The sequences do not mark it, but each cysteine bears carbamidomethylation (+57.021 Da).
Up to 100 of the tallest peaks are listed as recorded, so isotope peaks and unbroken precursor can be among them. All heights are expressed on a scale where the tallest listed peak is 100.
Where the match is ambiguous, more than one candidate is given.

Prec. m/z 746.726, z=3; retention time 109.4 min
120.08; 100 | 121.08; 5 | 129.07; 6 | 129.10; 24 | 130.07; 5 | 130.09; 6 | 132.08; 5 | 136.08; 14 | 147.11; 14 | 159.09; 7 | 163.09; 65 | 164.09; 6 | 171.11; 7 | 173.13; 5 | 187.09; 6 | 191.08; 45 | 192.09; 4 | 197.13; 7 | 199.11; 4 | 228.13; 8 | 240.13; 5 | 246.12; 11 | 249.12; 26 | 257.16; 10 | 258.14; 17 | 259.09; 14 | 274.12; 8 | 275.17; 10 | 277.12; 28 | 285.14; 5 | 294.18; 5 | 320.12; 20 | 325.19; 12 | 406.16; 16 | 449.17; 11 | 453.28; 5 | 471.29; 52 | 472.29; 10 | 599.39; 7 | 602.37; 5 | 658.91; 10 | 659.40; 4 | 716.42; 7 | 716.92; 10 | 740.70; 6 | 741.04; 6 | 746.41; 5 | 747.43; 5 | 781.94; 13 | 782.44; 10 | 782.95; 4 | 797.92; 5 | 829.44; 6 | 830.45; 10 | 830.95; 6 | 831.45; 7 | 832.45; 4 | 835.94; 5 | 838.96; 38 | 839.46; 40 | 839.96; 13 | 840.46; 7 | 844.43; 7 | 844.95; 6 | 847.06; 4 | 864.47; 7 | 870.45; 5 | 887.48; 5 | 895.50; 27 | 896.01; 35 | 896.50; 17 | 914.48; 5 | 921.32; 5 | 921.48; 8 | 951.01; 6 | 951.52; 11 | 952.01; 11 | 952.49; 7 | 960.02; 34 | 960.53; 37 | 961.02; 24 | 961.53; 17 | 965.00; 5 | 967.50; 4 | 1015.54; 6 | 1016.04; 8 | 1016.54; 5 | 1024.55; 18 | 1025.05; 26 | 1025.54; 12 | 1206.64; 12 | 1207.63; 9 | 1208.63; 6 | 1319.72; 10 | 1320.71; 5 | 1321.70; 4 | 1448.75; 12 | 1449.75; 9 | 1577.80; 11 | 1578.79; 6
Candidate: (+43.01)-FEELNMDLFRSTLKPVQK
Match confidence: 85%
Other contenders: -
PTMs: carbamylation on the N-terminus
Chemical formula: C100H160N26O30S
Share of listed intensity explained: 72%
Cleavages seen: 12 of 17
Measured neutral mass: 2237.156 Da
Order not shown by the fragments: F9-L13, P15-V16
Peaks accounted for: 120.08 is imm F, 121.08 is imm F isotope, 129.10 is y1-H2O, 130.09 is y1-NH3, 147.11 is y1, 163.09 is a1, 164.09 is a1 isotope, 191.08 is b1, 192.09 is b1 isotope, 197.13 is internal PV, 228.13 is internal LN, 257.16 is y2-H2O, 258.14 is y2-NH3, 259.09 is internal EE, 275.17 is y2, 320.12 is b2, 325.19 is internal PVQ, 449.17 is b3, 453.28 is y4-H2O, 471.29 is y4, 472.29 is y4 isotope, 599.39 is y5, 602.37 is y10++, 658.91 is y11++, 716.42 is y12++, 716.92 is y12++ isotope, 781.94 is y13++, 782.44 is y13++ isotope, 782.95 is y13++ 2nd isotope, 830.45 is y14-NH3++, 830.95 is y14-NH3++ isotope, 831.45 is y14-NH3++ 2nd isotope, 838.96 is y14++, 839.46 is y14++ isotope, 839.96 is y14++ 2nd isotope, 840.46 is y14++ 3rd isotope, 895.50 is y15++, 896.01 is y15++ isotope, 896.50 is y15++ 2nd isotope, 951.52 is y16-NH3++, 952.01 is y16-NH3++ isotope, 960.02 is y16++, 960.53 is y16++ isotope, 961.02 is y16++ 2nd isotope, 961.53 is y16++ 3rd isotope, 1015.54 is y17-H2O++, 1016.04 is y17-H2O++ isotope, 1016.54 is y17-H2O++ 2nd isotope, 1024.55 is y17++, 1025.05 is y17++ isotope, 1025.54 is y17++ 2nd isotope

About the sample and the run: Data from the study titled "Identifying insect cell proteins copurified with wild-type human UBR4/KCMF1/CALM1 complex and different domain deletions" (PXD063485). Sample source (organism): Trichoplusia ni. Digestion protease: trypsin. Fragment spectra were generated by HCD and measured on Orbitrap Exploris 480.